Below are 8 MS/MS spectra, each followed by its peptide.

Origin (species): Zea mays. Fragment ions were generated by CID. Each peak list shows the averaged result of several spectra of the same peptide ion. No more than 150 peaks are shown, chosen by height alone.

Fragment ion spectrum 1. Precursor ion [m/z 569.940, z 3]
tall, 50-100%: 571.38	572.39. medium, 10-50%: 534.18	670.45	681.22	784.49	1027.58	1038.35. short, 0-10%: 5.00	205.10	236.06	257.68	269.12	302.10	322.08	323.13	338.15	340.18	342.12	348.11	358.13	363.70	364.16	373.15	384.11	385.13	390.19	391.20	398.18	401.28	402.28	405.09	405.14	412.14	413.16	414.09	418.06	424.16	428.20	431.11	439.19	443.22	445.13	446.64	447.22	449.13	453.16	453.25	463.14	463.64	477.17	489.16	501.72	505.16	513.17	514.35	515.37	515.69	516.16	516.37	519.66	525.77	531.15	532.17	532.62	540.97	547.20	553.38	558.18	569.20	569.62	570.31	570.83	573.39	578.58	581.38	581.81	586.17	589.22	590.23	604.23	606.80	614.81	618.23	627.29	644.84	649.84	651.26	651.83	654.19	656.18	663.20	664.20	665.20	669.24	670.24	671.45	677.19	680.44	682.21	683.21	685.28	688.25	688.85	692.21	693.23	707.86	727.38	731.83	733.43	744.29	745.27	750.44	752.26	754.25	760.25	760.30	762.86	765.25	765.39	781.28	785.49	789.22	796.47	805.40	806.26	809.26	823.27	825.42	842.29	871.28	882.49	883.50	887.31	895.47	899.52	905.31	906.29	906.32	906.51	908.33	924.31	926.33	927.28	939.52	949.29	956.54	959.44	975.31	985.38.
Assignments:
y3 401.28
y4 514.35
y4 2+ 257.68
y6 670.45
y7 784.49
y8 899.52
y9 956.54
y10 1027.58
b3 348.11
b4 463.14
b5 534.18
b6 681.22
b7 752.26
b8 809.26
b9 924.31
b10 1038.35
y8-NH3 882.49
y9-NH3 939.52
y12-NH3 2+ 614.81
b4-H2O 445.13
b5-H2O 516.16
b6-H2O 663.20
b7-CH4SO 688.25
b8-CH4SO 745.27
b9-H2O 906.29
a2 205.10
a8 781.28
int. DDA 302.10
int. AGDN 358.13
int. DAM[+15.9949]A 405.14
int. DDAM[+15.9949] 449.13
y3 isotope 402.28
y6 isotope 671.45
y7 isotope 785.49
y8-NH3 isotope 883.50
Likeliest peptide: TMDDAM[+15.9949]AGDNVGLLLR (firm, 98%)
Cleavages seen: 10 of 15

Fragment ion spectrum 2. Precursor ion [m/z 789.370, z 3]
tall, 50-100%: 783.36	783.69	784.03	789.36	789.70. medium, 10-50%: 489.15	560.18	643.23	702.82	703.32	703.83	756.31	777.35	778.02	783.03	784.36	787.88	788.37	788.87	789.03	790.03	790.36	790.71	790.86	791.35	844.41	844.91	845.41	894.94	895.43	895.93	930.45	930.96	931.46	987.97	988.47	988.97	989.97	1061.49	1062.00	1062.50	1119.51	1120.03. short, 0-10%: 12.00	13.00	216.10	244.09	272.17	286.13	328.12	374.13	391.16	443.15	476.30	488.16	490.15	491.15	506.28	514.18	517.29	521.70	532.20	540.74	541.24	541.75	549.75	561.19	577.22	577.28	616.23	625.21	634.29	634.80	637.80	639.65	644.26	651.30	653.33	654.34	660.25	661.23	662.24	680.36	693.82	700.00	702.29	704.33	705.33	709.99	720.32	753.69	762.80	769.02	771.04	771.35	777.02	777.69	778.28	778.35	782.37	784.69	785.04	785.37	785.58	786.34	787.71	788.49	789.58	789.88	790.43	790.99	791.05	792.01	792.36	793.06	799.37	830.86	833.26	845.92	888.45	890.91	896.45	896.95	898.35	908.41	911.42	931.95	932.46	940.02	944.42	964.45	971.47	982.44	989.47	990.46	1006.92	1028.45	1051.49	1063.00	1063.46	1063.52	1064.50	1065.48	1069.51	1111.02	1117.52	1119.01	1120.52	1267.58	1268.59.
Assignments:
y5 653.33
y6 782.37
y7 911.42
y8 982.44
y9 1069.51
y11 1267.58
y11 2+ 634.29
y12 2+ 702.82
y15 2+ 844.41
y16 2+ 894.94
y17 2+ 930.45
y18 2+ 987.97
y19 2+ 1061.49
y20 2+ 1119.01
y8-H2O 964.45
y9-H2O 1051.49
y12-H2O 2+ 693.82
b3-H2O 374.13
b4-H2O 489.15
b5-H2O 560.18
b6-H2O 661.23
b9-H2O 944.42
b10-H2O 2+ 541.24
parent-H2O 3+ 783.36
parent 3+ 789.36
int. PTS 286.13
b4-H2O isotope 490.15
b5-H2O isotope 561.19
b6-H2O isotope 662.24
y12 2+ isotope 703.32
y12 2+ 2nd isotope 703.83
y12 2+ 3rd isotope 704.33
parent-H2O 3+ isotope 783.69
parent-H2O 3+ 2nd isotope 784.03
parent-H2O 3+ 3rd isotope 784.36
parent 3+ isotope 789.70
parent 3+ 2nd isotope 790.03
parent 3+ 3rd isotope 790.36
y15 2+ isotope 844.91
y15 2+ 2nd isotope 845.41
y15 2+ 3rd isotope 845.92
y16 2+ isotope 895.43
y16 2+ 2nd isotope 895.93
y17 2+ isotope 930.96
y17 2+ 2nd isotope 931.46
y17 2+ 3rd isotope 931.95
y18 2+ isotope 988.47
y18 2+ 2nd isotope 988.97
y18 2+ 3rd isotope 989.47
y19 2+ isotope 1062.00
y19 2+ 2nd isotope 1062.50
y19 2+ 3rd isotope 1063.00
y20 2+ isotope 1119.51
y20 2+ 2nd isotope 1120.03
y20 2+ 3rd isotope 1120.52
y11 isotope 1268.59
Likeliest peptide: Q[+0.9840]DFDATIGIHPTSAEEFVTMR (firm, 99%)
Cleavages seen: 13 of 20

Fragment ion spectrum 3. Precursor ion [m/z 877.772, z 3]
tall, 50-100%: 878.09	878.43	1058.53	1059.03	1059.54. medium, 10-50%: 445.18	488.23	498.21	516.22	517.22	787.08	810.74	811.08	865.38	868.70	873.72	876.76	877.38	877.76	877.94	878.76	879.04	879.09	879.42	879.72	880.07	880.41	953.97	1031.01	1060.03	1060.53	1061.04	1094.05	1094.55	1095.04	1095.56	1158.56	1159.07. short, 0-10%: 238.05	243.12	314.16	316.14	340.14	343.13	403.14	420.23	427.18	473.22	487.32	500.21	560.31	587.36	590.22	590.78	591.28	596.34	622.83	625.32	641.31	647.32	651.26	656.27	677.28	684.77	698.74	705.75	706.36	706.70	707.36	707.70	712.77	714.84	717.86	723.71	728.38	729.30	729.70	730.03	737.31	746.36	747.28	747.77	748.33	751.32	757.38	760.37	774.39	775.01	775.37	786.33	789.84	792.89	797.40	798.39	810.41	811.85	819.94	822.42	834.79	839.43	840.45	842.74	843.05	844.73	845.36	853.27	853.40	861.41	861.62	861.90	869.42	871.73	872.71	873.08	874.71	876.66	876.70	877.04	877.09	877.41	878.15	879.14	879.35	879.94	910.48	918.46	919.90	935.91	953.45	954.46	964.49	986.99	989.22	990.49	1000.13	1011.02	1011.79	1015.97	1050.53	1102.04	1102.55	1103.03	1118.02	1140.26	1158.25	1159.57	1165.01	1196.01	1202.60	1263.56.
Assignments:
y5 641.31
y14 2+ 861.41
y16 2+ 953.45
y18 2+ 1058.53
y19 2+ 1094.05
y20 2+ 1158.56
y21 3+ 810.41
b3 316.14
b4 445.18
b5 516.22
b8 797.40
b9 910.48
y10-NH3 1263.56
b4-H2O 427.18
b5-H2O 498.21
b18-H2O 2+ 986.99
a5 488.23
parent-H2O 3+ 871.73
parent 3+ 877.76
int. LEA 314.16
b5 isotope 517.22
y21 3+ isotope 810.74
y21 3+ 2nd isotope 811.08
parent 3+ isotope 878.09
parent 3+ 2nd isotope 878.43
parent 3+ 3rd isotope 878.76
y16 2+ isotope 953.97
y16 2+ 2nd isotope 954.46
y18 2+ isotope 1059.03
y18 2+ 2nd isotope 1059.54
y18 2+ 3rd isotope 1060.03
y19 2+ isotope 1094.55
y19 2+ 2nd isotope 1095.04
y19 2+ 3rd isotope 1095.56
y20 2+ isotope 1159.07
y20 2+ 2nd isotope 1159.57
Likeliest peptide: SDLEAPIAIRPTSETVM[+15.9949]YPYFSK (good, 90%)
Cleavages seen: 8 of 22

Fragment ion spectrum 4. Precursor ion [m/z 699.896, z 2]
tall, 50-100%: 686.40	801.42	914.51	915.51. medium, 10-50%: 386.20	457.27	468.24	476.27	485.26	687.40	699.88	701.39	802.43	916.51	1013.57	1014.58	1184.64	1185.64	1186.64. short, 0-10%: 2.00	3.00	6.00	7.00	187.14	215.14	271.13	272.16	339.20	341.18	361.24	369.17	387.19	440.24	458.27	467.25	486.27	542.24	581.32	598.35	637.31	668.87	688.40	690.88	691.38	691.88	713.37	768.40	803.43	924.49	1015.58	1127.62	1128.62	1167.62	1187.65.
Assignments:
y3 361.24
y4 476.27
y6 686.40
y7 801.42
y8 914.51
y9 1013.57
y10 1127.62
y11 1184.64
b2 215.14
b3 272.16
b4 386.20
b5 485.26
b6 598.35
b7 713.37
y11-NH3 1167.62
b4-NH3 369.17
b5-H2O 467.25
b5-NH3 468.24
b6-NH3 581.32
a2 187.14
a5 457.27
parent-H2O 2+ 690.88
parent 2+ 699.88
int. GNV 271.13
b4 isotope 387.19
a5 isotope 458.27
b5 isotope 486.27
y6 isotope 687.40
y6 2nd isotope 688.40
parent-H2O 2+ isotope 691.38
parent-H2O 2+ 2nd isotope 691.88
y7 isotope 802.43
y7 2nd isotope 803.43
y8 isotope 915.51
y8 2nd isotope 916.51
y9 isotope 1014.58
y9 2nd isotope 1015.58
y10 isotope 1128.62
y11 isotope 1185.64
y11 2nd isotope 1186.64
y11 3rd isotope 1187.65
Likeliest peptide: TLGNVIDPLDTIK (firm, 99%)
Cleavages seen: 8 of 12

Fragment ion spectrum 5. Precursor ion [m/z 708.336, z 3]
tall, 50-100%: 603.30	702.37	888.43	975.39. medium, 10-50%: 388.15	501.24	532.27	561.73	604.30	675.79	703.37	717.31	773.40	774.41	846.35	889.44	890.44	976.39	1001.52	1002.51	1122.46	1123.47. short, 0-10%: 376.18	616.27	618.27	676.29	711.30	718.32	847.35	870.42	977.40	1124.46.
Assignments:
y4 532.27
y5 603.30
y6 702.37
y7 773.40
y8 888.43
y9 1001.52
b3 388.15
b4 501.24
b5 616.27
b6 717.31
b7 846.35
b8 975.39
b9 1122.46
b9 2+ 561.73
b10 2+ 618.27
b11 2+ 675.79
b12 2+ 711.30
y8-H2O 870.42
int. FID 376.18
y5 isotope 604.30
b11 2+ isotope 676.29
y6 isotope 703.37
b6 isotope 718.32
y7 isotope 774.41
b7 isotope 847.35
y8 isotope 889.44
y8 2nd isotope 890.44
b8 isotope 976.39
b8 2nd isotope 977.40
y9 isotope 1002.51
b9 isotope 1123.47
b9 2nd isotope 1124.46
Likeliest peptide: SHYLN[+0.9840]TEEFIDAVADELR (firm, 99%)
Cleavages seen: 12 of 17

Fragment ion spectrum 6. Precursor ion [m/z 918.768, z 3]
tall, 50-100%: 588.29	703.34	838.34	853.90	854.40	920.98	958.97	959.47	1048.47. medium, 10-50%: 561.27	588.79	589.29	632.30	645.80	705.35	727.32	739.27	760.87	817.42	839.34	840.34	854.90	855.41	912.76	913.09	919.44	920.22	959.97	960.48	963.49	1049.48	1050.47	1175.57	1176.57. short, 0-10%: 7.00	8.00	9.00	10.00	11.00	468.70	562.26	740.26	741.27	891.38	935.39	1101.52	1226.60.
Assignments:
y5 561.27
y6 632.30
y7 703.34
y9 963.49
y11 1175.57
y11 2+ 588.29
y12 2+ 645.80
y13 2+ 727.32
y16 2+ 853.90
y18 2+ 958.97
b6 739.27
b7 838.34
b8 935.39
b9 1048.47
parent-H2O 3+ 912.76
y11 2+ isotope 588.79
y11 2+ 2nd isotope 589.29
b6 isotope 740.26
b7 isotope 839.34
b7 2nd isotope 840.34
y16 2+ isotope 854.40
y16 2+ 2nd isotope 854.90
y16 2+ 3rd isotope 855.41
parent-H2O 3+ isotope 913.09
y18 2+ isotope 959.47
y18 2+ 2nd isotope 959.97
y18 2+ 3rd isotope 960.48
b9 isotope 1049.48
b9 2nd isotope 1050.47
y11 isotope 1176.57
Likeliest peptide: PYMESMVPLPGVYDPDFIAANQGSR (good, 90%)
Cleavages seen: 11 of 24

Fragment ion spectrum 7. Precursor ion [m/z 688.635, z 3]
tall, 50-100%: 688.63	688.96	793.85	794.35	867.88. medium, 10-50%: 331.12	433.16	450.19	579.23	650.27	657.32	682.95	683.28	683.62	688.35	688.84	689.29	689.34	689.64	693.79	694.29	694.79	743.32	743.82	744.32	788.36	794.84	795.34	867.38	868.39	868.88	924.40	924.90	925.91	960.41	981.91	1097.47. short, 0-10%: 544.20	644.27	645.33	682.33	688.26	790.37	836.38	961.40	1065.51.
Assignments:
y5 657.32
y6 788.36
y8 960.41
y9 1097.47
y11 2+ 650.27
y12 2+ 693.79
y13 2+ 743.32
y14 2+ 793.85
y15 2+ 867.38
y16 2+ 924.40
y17 2+ 981.91
b3 331.12
b5 579.23
parent-NH3 3+ 682.95
parent 3+ 688.63
parent-NH3 3+ isotope 683.28
parent-NH3 3+ 2nd isotope 683.62
parent 3+ isotope 688.96
parent 3+ 2nd isotope 689.29
parent 3+ 3rd isotope 689.64
y12 2+ isotope 694.29
y12 2+ 2nd isotope 694.79
y13 2+ isotope 743.82
y13 2+ 2nd isotope 744.32
y14 2+ isotope 794.35
y14 2+ 2nd isotope 794.84
y14 2+ 3rd isotope 795.34
y15 2+ isotope 867.88
y15 2+ 2nd isotope 868.39
y15 2+ 3rd isotope 868.88
y16 2+ isotope 924.90
y8 isotope 961.40
Likeliest peptide: TN[+0.9840]NFTVSAMHGDMPQQER (good, 90%) or TNN[+0.9840]FTVSAMHGDMPQQER (speculative, 5%)
These differ only in where the modification sits.
Cleavages seen: 11 of 17

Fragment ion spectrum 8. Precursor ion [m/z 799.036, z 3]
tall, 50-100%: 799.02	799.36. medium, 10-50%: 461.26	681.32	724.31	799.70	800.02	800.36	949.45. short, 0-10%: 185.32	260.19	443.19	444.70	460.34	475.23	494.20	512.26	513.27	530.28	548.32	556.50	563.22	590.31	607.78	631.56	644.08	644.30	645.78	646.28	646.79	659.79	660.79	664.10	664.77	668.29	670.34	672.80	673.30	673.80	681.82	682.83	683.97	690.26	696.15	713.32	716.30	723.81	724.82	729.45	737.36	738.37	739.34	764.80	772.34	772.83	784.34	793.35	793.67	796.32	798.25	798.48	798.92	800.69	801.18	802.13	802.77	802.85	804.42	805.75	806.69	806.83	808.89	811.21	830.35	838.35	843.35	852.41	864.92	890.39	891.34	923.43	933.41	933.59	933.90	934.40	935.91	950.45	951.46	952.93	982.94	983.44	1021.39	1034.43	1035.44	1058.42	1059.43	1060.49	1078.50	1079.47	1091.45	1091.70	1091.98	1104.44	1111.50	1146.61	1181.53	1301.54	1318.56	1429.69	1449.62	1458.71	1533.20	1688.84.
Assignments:
y2 260.19
y5 461.26
y6 590.31
y7 737.36
y8 852.41
y9 949.45
y9 2+ 475.23
y11 2+ 607.78
y12 2+ 681.32
y14 2+ 796.32
y16 2+ 933.41
y17 2+ 982.94
b5 530.28
b7 804.42
b9 1034.43
b10 1181.53
b11 1318.56
b11 2+ 659.79
b12 2+ 723.81
b13 2+ 772.34
y10-NH3 1060.49
y12-NH3 2+ 672.80
b5-H2O 512.26
parent-NH3 3+ 793.35
parent 3+ 799.02
b5-H2O isotope 513.27
y12-NH3 2+ isotope 673.30
y12-NH3 2+ 2nd isotope 673.80
y12 2+ isotope 681.82
b13 2+ isotope 772.83
parent-NH3 3+ isotope 793.67
parent 3+ isotope 799.36
parent 3+ 2nd isotope 799.70
parent 3+ 3rd isotope 800.02
y16 2+ isotope 933.90
y16 2+ 2nd isotope 934.40
y9 isotope 950.45
y9 2nd isotope 951.46
y17 2+ isotope 983.44
Likeliest peptide: TLDTVHHDDFHQPN[+0.9840]FEGGSIK (firm, 99%)
Cleavages seen: 12 of 20; Taxon: Zea mays